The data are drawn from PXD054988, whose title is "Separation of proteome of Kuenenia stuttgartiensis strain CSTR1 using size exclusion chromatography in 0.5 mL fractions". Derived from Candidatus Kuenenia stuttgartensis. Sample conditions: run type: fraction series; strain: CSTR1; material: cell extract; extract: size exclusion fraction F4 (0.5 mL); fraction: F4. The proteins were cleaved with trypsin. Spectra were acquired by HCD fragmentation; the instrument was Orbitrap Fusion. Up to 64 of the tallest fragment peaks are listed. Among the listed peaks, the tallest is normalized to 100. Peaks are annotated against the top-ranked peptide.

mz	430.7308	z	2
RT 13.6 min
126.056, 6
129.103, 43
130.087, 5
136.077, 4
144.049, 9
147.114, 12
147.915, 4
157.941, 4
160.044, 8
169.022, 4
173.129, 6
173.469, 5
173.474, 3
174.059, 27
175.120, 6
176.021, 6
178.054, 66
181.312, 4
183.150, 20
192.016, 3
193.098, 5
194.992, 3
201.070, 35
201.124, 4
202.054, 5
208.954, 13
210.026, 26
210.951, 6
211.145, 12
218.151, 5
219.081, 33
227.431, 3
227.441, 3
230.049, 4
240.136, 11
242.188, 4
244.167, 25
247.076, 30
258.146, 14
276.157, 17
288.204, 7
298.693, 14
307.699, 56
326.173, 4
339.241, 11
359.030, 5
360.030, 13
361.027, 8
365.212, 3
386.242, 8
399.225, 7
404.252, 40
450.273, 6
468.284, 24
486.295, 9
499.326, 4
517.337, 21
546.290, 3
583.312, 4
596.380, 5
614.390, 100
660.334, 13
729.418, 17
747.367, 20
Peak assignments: y(1) +K 147.114, y(2) +E 276.157, y(3) +K 404.252, y(4) +I 517.337, y(5) +P 614.390, y(5)^2 307.699, y(6) +D 729.418, y(6)^2 365.212, b(2) +MD 247.076, y(1)-18 129.103, y(1)-17 130.087, y(2)-18 258.146, y(3)-18 386.242, y(4)-18 499.326, y(5)-18 596.380, y(5)-18^2 298.693, a(2) 219.081, int PI-28 183.150, int PI 211.145, int IK 242.188, int DPI 326.173, int PIK 339.241, int PIKE 468.284
Rank 1: MDPIKEK (prob. 0.99)
Modified residues: none; Chemical formula: C37H65N9O12S; Theoretical neutral mass: 859.4473 Da; Share of listed intensity explained: 55%; From protein: Large ribosomal subunit protein uL18 (rplR, Q1Q160); Organism: Kuenenia stuttgartiensis; Order not fixed by the main ion series: none